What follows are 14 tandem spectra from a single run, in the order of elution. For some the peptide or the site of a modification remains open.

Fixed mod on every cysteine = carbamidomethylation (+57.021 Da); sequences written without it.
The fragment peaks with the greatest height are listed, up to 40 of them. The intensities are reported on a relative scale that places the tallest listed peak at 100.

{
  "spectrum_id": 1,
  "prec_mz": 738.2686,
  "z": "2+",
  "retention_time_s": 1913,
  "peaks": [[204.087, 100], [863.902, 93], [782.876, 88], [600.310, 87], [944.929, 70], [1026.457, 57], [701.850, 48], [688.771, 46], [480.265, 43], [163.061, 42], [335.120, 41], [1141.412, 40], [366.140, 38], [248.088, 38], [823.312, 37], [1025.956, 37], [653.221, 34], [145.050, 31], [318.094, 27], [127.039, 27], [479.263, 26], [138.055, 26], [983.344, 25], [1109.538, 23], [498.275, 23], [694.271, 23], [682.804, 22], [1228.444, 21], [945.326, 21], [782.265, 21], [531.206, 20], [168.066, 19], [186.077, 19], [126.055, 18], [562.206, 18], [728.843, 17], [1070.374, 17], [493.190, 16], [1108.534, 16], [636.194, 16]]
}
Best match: EQSGEYECSASND - 99%
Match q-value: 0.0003
Termini: one end was not made by the enzyme
Assigned peaks: 248.088: y2; 335.120: y3; 493.190: y5; 653.221: y6; 782.265: y7; 945.326: y8; 531.206: b5; 694.271: b6; 823.312: b7; 983.344: b8; 1070.374: b9; 1141.412: b10; 1228.444: b11; 318.094: y3-NH3; 636.194: y6-NH3

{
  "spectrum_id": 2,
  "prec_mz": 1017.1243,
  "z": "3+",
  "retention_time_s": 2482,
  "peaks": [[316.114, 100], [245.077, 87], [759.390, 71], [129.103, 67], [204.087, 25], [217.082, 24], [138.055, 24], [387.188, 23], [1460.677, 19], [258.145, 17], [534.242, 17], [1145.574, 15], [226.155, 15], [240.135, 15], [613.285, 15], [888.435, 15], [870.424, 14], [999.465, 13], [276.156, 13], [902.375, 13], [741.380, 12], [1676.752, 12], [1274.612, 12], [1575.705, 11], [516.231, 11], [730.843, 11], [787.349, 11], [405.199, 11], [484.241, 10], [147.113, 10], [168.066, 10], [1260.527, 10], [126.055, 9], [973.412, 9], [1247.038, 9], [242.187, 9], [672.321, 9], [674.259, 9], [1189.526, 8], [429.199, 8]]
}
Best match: MQNTDDEERPQLSDDERQQLSEEEK - 25%
Assigned peaks: 147.113: y1; 276.156: y2; 405.199: y3; 534.242: y4; 129.103: y1-H2O; 258.145: y2-H2O; 387.188: y3-H2O; 516.231: y4-H2O; 1575.705: y13-NH3

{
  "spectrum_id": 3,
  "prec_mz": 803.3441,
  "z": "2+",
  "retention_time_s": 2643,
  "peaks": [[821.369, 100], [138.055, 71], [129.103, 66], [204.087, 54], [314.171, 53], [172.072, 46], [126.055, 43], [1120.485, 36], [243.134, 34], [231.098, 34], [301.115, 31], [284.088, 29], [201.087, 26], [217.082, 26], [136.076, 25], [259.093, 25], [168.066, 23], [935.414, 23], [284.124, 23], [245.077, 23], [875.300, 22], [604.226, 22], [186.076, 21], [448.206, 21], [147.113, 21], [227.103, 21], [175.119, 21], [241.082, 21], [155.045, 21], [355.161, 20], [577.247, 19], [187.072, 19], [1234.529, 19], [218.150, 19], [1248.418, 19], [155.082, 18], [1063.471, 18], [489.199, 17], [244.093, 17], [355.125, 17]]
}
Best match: GNEANGGANPFEDDAK - 99%
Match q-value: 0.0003
Source protein: Protein kinase C and casein kinase substrate in neurons protein 1 (Pacsin1, Q61644)
Position in protein: 368-383
Termini: one end was not made by the enzyme
Assigned peaks: 147.113: y1; 218.150: y2; 448.206: y4; 577.247: y5; 821.369: y7; 935.414: y8; 1063.471: y10; 1120.485: y11; 1234.529: y12; 172.072: b2; 301.115: b3; 129.103: y1-H2O; 155.045: b2-NH3; 284.088: b3-NH3; 355.125: b4-NH3; 489.199: int. PFED; 604.226: int. PFEDD

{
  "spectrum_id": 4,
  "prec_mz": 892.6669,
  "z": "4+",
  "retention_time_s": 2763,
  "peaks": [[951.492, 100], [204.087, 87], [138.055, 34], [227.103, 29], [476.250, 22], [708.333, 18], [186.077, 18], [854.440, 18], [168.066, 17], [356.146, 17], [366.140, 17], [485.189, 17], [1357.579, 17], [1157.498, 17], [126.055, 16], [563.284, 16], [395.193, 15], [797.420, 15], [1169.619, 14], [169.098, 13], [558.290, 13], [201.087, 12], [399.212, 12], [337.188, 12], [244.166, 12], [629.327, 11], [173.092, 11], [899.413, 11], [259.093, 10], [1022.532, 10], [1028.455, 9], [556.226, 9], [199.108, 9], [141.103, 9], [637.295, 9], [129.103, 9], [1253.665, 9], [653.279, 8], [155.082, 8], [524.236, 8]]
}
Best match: AEPEKSEGAAEEQ(+0.98)PEPAPAPEQEAAAPGPAAGGEAPK picked at isotope +1 - 50% or AEPEKSEGAAEEQ(+0.98)PEPAPAPEQ(+0.98)EAAAPGPAAGGEAPK - 35%
The extra dalton could be deamidation or an isotope peak.
Source protein: Brain acid soluble protein 1 (Basp1, Q91XV3)
Position in protein: 87-123
Assigned peaks, taking the likeliest candidate: 244.166: y2; 558.290: y6; 629.327: y7; 797.420: y9; 399.212: y9²⁺; 854.440: y10; 951.492: y11; 476.250: y11²⁺; 1022.532: y12; 201.087: b2; 899.413: b9; 1357.579: b13; 129.103: y1-H2O; 173.092: a2; 337.188: int. PAPA; 356.146: int. EPE; 395.193: int. PEPA; 485.189: int. EEQ(+0.98)P; 563.284: int. PEPAPA

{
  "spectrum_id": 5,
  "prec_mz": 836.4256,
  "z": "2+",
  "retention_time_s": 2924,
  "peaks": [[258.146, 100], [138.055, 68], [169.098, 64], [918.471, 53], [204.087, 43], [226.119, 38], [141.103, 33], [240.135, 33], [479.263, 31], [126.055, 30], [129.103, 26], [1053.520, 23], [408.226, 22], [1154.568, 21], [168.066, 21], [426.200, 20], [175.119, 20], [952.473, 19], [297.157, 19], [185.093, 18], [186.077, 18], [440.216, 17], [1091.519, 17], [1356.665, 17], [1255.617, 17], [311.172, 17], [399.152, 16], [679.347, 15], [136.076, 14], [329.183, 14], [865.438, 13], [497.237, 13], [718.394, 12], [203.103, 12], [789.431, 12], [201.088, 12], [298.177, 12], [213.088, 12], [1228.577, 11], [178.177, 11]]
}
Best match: APAPAAPAAAEPQAEAPAA - 99%
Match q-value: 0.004
Source protein: Brain acid soluble protein 1 (Basp1, Q91XV3)
Position in protein: 196-214
Termini: one end was not made by the enzyme
Assigned peaks: 258.146: y3; 329.183: y4; 169.098: b2; 240.135: b3; 408.226: b5; 479.263: b6; 718.394: b9; 789.431: b10; 918.471: b11; 311.172: y4-H2O; 440.216: y5-H2O; 141.103: a2; 297.157: int. PQA; 426.200: int. AEPQ; 497.237: int. PQAEA

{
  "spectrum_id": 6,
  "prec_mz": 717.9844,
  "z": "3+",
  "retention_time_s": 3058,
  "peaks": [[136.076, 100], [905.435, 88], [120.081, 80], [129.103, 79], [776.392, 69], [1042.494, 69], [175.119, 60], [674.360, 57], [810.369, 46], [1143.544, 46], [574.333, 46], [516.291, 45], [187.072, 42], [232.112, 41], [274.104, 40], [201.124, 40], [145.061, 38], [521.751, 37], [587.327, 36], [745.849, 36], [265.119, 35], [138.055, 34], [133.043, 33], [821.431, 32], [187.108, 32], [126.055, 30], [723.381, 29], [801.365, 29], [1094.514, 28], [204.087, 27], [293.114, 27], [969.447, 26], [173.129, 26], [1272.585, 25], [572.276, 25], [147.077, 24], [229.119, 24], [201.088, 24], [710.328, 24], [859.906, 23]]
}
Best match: SGQ(+0.98)CVQ(+0.98)AFETHESDVNSVR - 98%
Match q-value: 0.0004
Source protein: Guanine nucleotide-binding protein subunit beta-5 (Gnb5, P62881)
Position in protein: 270-288
Assigned peaks: 175.119: y1; 574.333: y5; 776.392: y7; 905.435: y8; 1042.494: y9; 521.751: y9²⁺; 1143.544: y10; 572.276: y10²⁺; 1272.585: y11; 710.328: y12²⁺; 745.849: y13²⁺; 810.369: y14²⁺; 859.906: y15²⁺; 145.061: b2; 274.104: b3; 801.365: y14-H2O²⁺; 187.072: int. GQ(+0.98); 187.108: int. SV; 201.088: int. Q(+0.98)A; 201.124: int. VQ(+0.98)-CO; 229.119: int. VQ(+0.98); 120.081: imm(F); 133.043: imm(C(cam))

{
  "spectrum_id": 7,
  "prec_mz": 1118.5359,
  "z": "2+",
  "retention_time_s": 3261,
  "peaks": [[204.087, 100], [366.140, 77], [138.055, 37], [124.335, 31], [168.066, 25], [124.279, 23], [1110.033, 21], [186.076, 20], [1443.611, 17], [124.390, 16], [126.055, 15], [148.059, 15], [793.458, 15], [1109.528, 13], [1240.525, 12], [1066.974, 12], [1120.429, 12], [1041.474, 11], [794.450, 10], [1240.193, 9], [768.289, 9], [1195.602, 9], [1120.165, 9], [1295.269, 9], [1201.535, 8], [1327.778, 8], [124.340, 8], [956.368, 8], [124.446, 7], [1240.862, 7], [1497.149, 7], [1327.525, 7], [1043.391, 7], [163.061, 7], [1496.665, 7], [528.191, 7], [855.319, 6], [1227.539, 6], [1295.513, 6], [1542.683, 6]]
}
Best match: TLQITHVSEADSGNYQ(+0.98)CIAK - 45% or TLQITHVSEADSGN(+0.98)YQCIAK - 10%
The doubt is over which residue is modified.
Assigned peaks, taking the likeliest candidate: 1041.474: y9; 1227.539: y11; 1443.611: y13; 1542.683: y14; 793.458: b7; 1195.602: b11; 1109.528: precursor-H2O²⁺; 1110.033: precursor-NH3²⁺

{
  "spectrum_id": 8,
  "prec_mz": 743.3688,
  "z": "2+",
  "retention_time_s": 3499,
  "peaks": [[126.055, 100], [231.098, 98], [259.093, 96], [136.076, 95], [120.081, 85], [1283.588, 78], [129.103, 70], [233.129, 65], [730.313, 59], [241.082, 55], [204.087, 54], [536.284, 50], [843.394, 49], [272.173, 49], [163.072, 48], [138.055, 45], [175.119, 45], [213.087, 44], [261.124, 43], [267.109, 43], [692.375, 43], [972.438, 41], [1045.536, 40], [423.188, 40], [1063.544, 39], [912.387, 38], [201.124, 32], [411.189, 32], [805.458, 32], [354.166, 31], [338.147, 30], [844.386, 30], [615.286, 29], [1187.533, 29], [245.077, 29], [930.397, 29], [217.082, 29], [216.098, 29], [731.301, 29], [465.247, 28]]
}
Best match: EELGVVVHEAPYSG - 60%
Assigned peaks: 163.072: y2; 423.188: y4; 259.093: b2; 1063.544: b10; 241.082: b2-H2O; 354.166: b3-H2O; 411.189: b4-H2O; 1045.536: b10-H2O; 231.098: a2; 338.147: int. HEA; 465.247: int. VVHE; 136.076: imm(Y)

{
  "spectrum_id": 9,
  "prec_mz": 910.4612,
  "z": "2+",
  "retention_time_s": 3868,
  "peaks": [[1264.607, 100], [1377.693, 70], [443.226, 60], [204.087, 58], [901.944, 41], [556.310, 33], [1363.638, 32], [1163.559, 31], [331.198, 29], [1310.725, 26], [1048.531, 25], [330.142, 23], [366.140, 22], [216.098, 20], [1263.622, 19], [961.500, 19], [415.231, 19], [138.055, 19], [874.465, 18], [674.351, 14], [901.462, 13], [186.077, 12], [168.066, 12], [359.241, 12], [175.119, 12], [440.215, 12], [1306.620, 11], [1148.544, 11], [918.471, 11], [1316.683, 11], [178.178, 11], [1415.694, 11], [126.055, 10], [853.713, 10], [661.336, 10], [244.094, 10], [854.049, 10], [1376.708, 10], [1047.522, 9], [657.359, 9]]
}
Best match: SQNIITDSSSLN(+0.98)AEAIR - 90%
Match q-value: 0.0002
Source protein: Spectrin beta chain, non-erythrocytic 1 (Sptbn1, Q62261)
Position in protein: 1548-1564
Assigned peaks: 175.119: y1; 359.241: y3; 674.351: y6; 874.465: y8; 961.500: y9; 1048.531: y10; 1163.559: y11; 1264.607: y12; 1377.693: y13; 216.098: b2; 330.142: b3; 443.226: b4; 556.310: b5; 657.359: b6; 415.231: a4; 901.944: precursor-NH3²⁺

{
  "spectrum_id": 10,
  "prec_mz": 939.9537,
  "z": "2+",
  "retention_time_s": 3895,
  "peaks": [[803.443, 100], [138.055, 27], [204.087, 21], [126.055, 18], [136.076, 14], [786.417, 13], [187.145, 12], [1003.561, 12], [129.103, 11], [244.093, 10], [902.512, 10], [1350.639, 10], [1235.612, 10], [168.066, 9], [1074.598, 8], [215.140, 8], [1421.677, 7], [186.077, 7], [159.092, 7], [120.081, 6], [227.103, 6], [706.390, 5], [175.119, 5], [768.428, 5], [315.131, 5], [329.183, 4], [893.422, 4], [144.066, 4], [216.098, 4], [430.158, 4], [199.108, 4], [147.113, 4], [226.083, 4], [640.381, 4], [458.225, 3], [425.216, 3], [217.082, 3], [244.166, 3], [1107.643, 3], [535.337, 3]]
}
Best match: no confident match

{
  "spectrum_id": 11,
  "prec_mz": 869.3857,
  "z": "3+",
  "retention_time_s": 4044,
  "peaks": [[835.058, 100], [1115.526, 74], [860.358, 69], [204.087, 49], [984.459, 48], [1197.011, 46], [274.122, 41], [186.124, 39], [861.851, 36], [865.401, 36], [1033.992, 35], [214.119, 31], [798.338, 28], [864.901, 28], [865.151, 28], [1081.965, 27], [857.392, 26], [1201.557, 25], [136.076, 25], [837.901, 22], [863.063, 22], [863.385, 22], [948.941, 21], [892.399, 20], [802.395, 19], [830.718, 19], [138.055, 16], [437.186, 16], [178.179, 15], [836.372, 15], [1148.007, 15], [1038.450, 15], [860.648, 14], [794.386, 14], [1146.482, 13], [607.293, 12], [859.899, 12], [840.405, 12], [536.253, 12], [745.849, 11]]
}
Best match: NVTESSSFSGGDNPHVLYS(+79.97)PEFR - 20% or NVTESSS(+79.97)FSGGDNPHVLYSPEFR - 10% or NVTESS(+79.97)SFSGGDNPHVLYSPEFR - 10% or NVTESSSFSGGDNPHVLY(+79.97)SPEFR - 10%
The doubt is over which residue is modified.
Assigned peaks, taking the likeliest candidate: 1038.450: y18²⁺; 1081.965: y19²⁺; 1146.482: y20²⁺; 1197.011: y21²⁺; 798.338: y21³⁺; 214.119: b2; 864.901: b17²⁺; 186.124: a2; 863.385: precursor-H2O³⁺; 136.076: imm(Y); 865.401: b17²⁺ iso1

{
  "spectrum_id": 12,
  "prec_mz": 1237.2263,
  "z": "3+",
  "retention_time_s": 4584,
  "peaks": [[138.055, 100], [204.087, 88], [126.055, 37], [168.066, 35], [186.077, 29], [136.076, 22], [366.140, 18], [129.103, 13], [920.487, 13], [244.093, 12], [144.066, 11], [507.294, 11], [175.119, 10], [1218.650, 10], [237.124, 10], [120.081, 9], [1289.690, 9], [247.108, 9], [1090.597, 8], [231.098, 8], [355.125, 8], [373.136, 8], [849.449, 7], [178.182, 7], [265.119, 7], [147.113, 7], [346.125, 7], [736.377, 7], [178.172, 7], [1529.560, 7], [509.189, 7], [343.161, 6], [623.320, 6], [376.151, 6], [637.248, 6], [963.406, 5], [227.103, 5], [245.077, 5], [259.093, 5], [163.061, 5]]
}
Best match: YTEDQVVSCDFNSNSHSSTFDAGAGIALNDNFVK - 90%
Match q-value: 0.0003
Termini: one end was not made by the enzyme
Assigned peaks: 147.113: y1; 507.294: y4; 849.449: y7; 920.487: y8; 1090.597: y10; 1218.650: y12; 1289.690: y13; 265.119: b2; 509.189: b4; 637.248: b5; 129.103: y1-H2O; 247.108: b2-H2O; 376.151: b3-H2O; 237.124: a2; 244.093: int. DAG; 343.161: int. DQV; 346.125: int. TED; 355.125: int. EDQ-H2O; 373.136: int. EDQ; 120.081: imm(F); 136.076: imm(Y)

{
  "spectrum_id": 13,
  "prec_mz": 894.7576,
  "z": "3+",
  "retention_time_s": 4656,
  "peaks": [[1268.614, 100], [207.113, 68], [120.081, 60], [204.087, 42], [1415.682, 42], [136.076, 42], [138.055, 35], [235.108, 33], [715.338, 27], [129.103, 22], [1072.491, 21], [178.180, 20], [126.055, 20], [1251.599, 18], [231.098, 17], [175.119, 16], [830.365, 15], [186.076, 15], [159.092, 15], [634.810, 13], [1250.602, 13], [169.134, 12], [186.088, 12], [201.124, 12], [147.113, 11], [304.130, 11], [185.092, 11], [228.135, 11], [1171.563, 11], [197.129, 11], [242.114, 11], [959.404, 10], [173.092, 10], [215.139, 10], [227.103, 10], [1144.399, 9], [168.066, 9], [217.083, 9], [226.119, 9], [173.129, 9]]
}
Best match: SFSSATESTAANIFPVLEDHTSENK - 90%
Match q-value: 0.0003
Source protein: Reticulon-4 (Rtn4, Q99P72)
Position in protein: 446-470
Termini: one end was not made by the enzyme
Assigned peaks: 147.113: y1; 715.338: y6; 830.365: y7; 959.404: y8; 1072.491: y9; 1171.563: y10; 1268.614: y11; 634.810: y11²⁺; 1415.682: y12; 235.108: b2; 129.103: y1-H2O; 1250.602: y11-H2O; 1251.599: y11-NH3; 304.130: b3-H2O; 207.113: a2; 169.134: int. PV-CO; 173.092: int. AT; 186.088: int. AN; 197.129: int. PV; 217.083: int. ES; 228.135: int. NI; 231.098: int. TE; 120.081: imm(F)

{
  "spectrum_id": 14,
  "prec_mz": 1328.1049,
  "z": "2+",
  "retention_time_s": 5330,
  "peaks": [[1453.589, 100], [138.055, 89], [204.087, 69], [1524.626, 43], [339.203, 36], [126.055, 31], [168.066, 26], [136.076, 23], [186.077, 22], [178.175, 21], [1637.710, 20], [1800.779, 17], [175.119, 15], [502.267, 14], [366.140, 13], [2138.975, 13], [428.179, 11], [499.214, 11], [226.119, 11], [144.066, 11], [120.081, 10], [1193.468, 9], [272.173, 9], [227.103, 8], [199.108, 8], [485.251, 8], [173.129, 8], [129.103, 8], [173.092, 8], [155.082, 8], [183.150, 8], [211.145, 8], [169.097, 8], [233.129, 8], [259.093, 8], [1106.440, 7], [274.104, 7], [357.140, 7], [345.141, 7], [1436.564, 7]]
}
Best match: TASDAAPLQYLAPYSGCSMGEYFR - 90%
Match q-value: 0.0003
Termini: one end was not made by the enzyme
Assigned peaks: 175.119: y1; 485.251: y3; 1106.440: y9; 1193.468: y10; 1453.589: y12; 1524.626: y13; 1637.710: y14; 1800.779: y15; 2138.975: y18; 173.092: b2; 1436.564: y12-NH3; 155.082: b2-H2O; 357.140: b4-H2O; 428.179: b5-H2O; 499.214: b6-H2O; 169.097: int. AP; 183.150: int. PL-CO; 211.145: int. PL; 274.104: int. ASD; 339.203: int. PLQ; 345.141: int. ASDA; 502.267: int. PLQY; 120.081: imm(F); 136.076: imm(Y)

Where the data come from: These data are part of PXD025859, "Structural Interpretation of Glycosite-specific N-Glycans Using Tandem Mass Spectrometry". The study develops StrucGP, an algorithm for interpreting site-specific N-glycan structures on intact glycopeptides from tandem mass spectra. Intact glycopeptides from mouse brain, Drosophila cells and a mixture of four standard glycoproteins were analysed, using different combinations of desalting and enrichment columns and exoglycosidase digestions (sialidase, fucosidase, hexosaminidase, galactosidase) to validate the structure assignments. Sample conditions: organism: Mus musculus; material: brain; treatment: sialidase. Proteolysis: trypsin. The instrument in this experiment was Orbitrap Fusion Lumos; ions were fragmented by HCD.